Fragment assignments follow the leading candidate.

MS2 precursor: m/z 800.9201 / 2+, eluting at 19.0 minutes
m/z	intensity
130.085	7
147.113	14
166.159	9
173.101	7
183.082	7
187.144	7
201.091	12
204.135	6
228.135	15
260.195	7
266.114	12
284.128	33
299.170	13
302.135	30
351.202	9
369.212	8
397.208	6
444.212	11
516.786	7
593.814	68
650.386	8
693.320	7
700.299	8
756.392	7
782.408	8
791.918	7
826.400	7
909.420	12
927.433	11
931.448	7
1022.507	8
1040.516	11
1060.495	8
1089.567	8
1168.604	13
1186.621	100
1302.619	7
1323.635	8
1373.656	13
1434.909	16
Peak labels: none
Possible sequences: no peptide assigned
Observed mass: 1599.826 Da

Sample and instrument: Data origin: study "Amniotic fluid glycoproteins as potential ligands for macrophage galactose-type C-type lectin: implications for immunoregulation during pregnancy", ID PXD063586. Material from Homo sapiens was analysed. The sample: material: amniotic fluid. The peptides come from proteins digested with trypsin. Mass spectrometer used: Orbitrap Exploris 480.